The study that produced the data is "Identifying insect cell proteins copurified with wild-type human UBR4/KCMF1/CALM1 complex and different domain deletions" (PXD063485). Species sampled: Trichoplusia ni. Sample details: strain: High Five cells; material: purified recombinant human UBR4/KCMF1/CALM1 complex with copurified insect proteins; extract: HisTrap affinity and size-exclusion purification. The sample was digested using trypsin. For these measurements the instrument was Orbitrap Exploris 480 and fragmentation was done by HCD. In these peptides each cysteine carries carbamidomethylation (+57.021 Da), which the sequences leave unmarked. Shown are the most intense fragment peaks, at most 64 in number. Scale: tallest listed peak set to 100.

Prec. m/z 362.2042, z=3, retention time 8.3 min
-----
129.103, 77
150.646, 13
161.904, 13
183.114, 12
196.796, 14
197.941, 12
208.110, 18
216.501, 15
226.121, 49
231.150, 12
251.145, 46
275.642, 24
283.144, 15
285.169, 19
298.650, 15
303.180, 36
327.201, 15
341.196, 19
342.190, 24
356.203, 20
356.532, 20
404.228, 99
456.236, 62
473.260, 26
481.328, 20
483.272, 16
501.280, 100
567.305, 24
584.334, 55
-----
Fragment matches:
- y5++, 251.145
- b2, 285.169
- y3, 303.180
- b6++, 341.196
- b3, 342.190
- p-H2O+++, 356.203
- p-NH3+++, 356.532
- y4, 404.228
- b4, 456.236
- y5-H2O, 483.272
- y5, 501.280
- b5-NH3, 567.305
- b5, 584.334
Likeliest peptide: RQGNKPTAGR
Confidence in the match: confident
Monoisotopic mass: 1083.5897 Da
Explained intensity: 61%
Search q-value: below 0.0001
Protein: Small nuclear ribonucleoprotein Sm D3 (LOC113495571, A0A7E5VP92)
Species: Trichoplusia ni